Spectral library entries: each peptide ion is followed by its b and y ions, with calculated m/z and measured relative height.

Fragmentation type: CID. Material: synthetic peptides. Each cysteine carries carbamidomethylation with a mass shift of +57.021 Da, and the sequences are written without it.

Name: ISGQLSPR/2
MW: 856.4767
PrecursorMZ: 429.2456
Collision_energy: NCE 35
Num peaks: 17
175.12 4 y1
201.12 39 b2
236.65 1 y4^2
258.14 3 b3
272.17 32 y2
300.68 4 y5^2
329.19 9 y6^2
359.20 82 y3
372.70 8 y7^2
386.20 38 b4
472.29 73 y4
499.29 30 b5
586.32 8 b6
600.35 11 y5
657.37 100 y6
683.37 1 b7
744.40 39 y7

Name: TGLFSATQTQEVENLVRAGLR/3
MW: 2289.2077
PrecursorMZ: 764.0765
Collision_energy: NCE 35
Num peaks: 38
272.16 7 b3
288.20 1 y2
336.22 1 y6^2
345.22 1 y3
416.26 1 y4
419.23 6 b4
506.26 5 b5
514.30 3 y9^2
572.36 1 y5
577.30 4 b6
628.36 5 y11^2
678.35 6 b7
692.39 8 y12^2
742.91 27 y13^2
784.52 2 y7
806.40 10 b8
806.94 10 y14^2
857.47 41 y15^2
892.98 44 y16^2
898.56 3 y8
907.45 3 b9
936.50 100 y17^2
937.98 21 b17^2
973.50 5 b18^2
1002.01 17 b19^2
1010.03 87 y18^2
1027.60 1 y9
1035.51 1 b10
1095.09 2 y20^2
1126.67 1 y10
1164.55 1 b11
1255.71 1 y11
1263.62 1 b12
1383.77 1 y12
1392.66 1 b13
1619.79 1 b15
1718.86 1 b16
1784.96 1 y16

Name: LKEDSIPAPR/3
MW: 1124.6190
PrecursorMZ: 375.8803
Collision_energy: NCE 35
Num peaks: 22
172.11 1 y3^2
175.12 3 y1
186.12 1 b3^2
220.63 90 y4^2
242.19 1 b2
272.17 7 y2
277.18 1 y5^2
320.69 12 y6^2
343.69 68 b6^2
371.23 1 b3
392.22 1 b7^2
427.73 2 b8^2
440.26 100 y4
442.73 4 y8^2
476.26 1 b9^2
486.26 1 b4
506.77 1 y9^2
553.35 1 y5
573.29 5 b5
640.38 1 y6
686.37 34 b6
755.40 1 y7

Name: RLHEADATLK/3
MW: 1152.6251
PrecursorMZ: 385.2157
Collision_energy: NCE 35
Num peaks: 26
147.11 37 y1
181.13 6 y3^2
204.13 42 b3^2
260.20 28 y2
268.65 100 b4^2
270.19 31 b2
274.16 6 y5^2
304.17 65 b5^2
361.24 32 y3
361.68 96 b6^2
374.20 69 y7^2
397.20 27 b7^2
407.25 98 b3
432.28 39 y4
442.73 34 y8^2
447.73 63 b8^2
499.27 30 y9^2
504.27 49 b9^2
536.29 10 b4
547.31 62 y5
607.33 4 b5
618.35 54 y6
722.36 2 b6
747.39 19 y7
793.40 2 b7
894.44 5 b8

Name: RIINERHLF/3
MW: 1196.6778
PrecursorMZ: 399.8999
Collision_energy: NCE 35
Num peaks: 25
166.09 11 y1
192.14 1 b3^2
249.16 1 b4^2
270.19 1 b2
279.17 9 y2
286.67 4 y4^2
313.68 1 b5^2
351.19 13 y5^2
383.28 3 b3
391.74 9 b6^2
408.21 1 y6^2
416.23 1 y3
460.26 100 b7^2
464.75 1 y7^2
497.32 1 b4
516.81 51 b8^2
521.30 1 y8^2
572.33 1 y4
626.36 3 b5
701.37 1 y5
782.46 2 b6
815.42 1 y6
919.52 1 b7
928.50 1 y7
1041.58 1 y8

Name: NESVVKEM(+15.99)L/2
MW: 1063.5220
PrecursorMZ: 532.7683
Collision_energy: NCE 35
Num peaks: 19
244.09 52 b2
279.14 5 y2
318.18 1 y5^2
329.18 1 b6^2
331.12 13 b3
367.71 1 y6^2
393.70 1 b7^2
408.18 6 y3
411.23 1 y7^2
430.19 19 b4
467.22 54 b8^2
536.27 1 y4
635.34 96 y5
657.36 3 b6
734.41 29 y6
786.40 5 b7
821.44 100 y7
933.43 5 b8
950.49 1 y8

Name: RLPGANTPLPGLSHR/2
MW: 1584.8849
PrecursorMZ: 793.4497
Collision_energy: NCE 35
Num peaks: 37
270.19 7 b2
312.18 3 y2
367.25 1 b3
390.23 1 y7^2
399.21 5 y3
404.23 1 b8^2
424.27 5 b4
489.28 2 y9^2
495.30 9 b5
509.30 5 b10^2
512.29 10 y4
546.30 4 y10^2
569.32 3 y5
594.35 4 b12^2
609.35 14 b6
610.33 8 y12^2
637.86 4 b13^2
658.86 24 y13^2
666.37 38 y6
706.39 15 b14^2
710.39 18 b7
715.40 27 y14^2
779.45 6 y7
807.45 3 b8
876.51 52 y8
920.53 64 b9
977.55 18 y9
1017.58 4 b10
1074.61 14 b11
1091.60 10 y10
1162.63 3 y11
1187.69 22 b12
1219.65 6 y12
1274.72 25 b13
1316.71 81 y13
1411.78 100 b14
1429.79 27 y14

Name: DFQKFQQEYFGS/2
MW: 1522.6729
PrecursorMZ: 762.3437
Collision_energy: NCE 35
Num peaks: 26
263.10 3 b2
310.14 20 y3
391.16 11 b3
397.70 1 b6^2
461.72 1 b7^2
473.20 21 y4
519.26 15 b4
526.25 5 b8^2
567.27 1 y9^2
602.25 21 y5
607.78 42 b9^2
631.30 20 y10^2
666.32 24 b5
681.31 100 b10^2
704.83 3 y11^2
709.82 59 b11^2
730.30 44 y6
794.38 49 b6
858.36 15 y7
922.44 39 b7
1005.43 18 y8
1051.48 46 b8
1133.53 11 y9
1214.55 63 b9
1261.58 1 y10
1361.62 6 b10

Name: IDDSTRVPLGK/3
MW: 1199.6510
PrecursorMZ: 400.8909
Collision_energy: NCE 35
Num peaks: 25
147.11 1 y1
159.11 1 y3^2
204.13 1 y2
207.64 1 y4^2
229.12 10 b2
257.17 1 y5^2
317.22 1 y3
335.22 1 y6^2
344.15 2 b3
385.75 4 y7^2
394.20 1 b7^2
414.27 4 y4
429.26 9 y8^2
431.18 1 b4
442.73 1 b8^2
486.78 59 y9^2
499.27 1 b9^2
513.34 1 y5
527.78 1 b10^2
544.29 100 y10^2
669.44 1 y6
688.33 1 b6
770.49 1 y7
787.39 1 b7
884.45 1 b8

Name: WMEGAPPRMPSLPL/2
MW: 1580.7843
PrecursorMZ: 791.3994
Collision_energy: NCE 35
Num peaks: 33
229.15 6 y2
318.13 3 b2
342.24 1 y3
407.24 1 y7^2
429.27 1 y4
447.17 3 b3
463.22 1 b8^2
504.19 3 b4
504.29 3 y9^2
526.32 4 y5
568.32 1 y11^2
575.23 25 b5
577.27 1 b10^2
620.78 1 b11^2
632.84 2 y12^2
657.36 4 y6
672.28 2 b6
677.33 18 b12^2
698.36 1 y13^2
725.85 6 b13^2
813.47 1 y7
910.52 3 y8
925.43 3 b8
1007.57 100 y9
1056.48 8 b9
1078.61 2 y10
1135.63 6 y11
1153.53 1 b10
1240.56 2 b11
1264.67 7 y12
1353.64 42 b12
1395.71 1 y13
1450.70 1 b13